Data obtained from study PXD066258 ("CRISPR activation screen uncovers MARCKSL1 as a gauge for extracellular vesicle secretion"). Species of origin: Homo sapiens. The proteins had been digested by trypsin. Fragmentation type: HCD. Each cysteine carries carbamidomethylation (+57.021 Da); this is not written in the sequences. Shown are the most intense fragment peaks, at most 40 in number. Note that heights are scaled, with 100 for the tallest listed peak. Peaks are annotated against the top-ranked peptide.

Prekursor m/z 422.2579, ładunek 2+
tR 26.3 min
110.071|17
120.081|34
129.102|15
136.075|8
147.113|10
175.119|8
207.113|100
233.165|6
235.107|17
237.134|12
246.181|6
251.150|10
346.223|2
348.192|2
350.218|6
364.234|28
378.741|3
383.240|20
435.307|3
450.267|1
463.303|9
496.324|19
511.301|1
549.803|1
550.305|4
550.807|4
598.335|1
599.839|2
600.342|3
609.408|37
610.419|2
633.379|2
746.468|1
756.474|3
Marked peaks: 147.113: y1, 246.181: y2, 383.240: y3, 496.324: y4, 609.408: y5, 756.474: y6, 378.741: y6²⁺, 235.107: b2, 348.192: b3, 598.335: b5, 129.102: y1-H2O, 207.113: a2, 237.134: internal-HV, 251.150: internal-IH, 350.218: internal-IHV, 364.234: internal-LIH, 463.303: internal-LIHV, 511.301: internal-FLIH, 110.071: immonium H, 120.081: immonium F
First choice: SFLIHVK (99%)
PTMs: none; Calculated monoisotopic mass: 842.5014 Da; Precursor mass error: -0.2 ppm; Share of listed intensity explained: 88%; Backbone bonds with an ion: 6 of 6; Measured neutral mass: 842.501 Da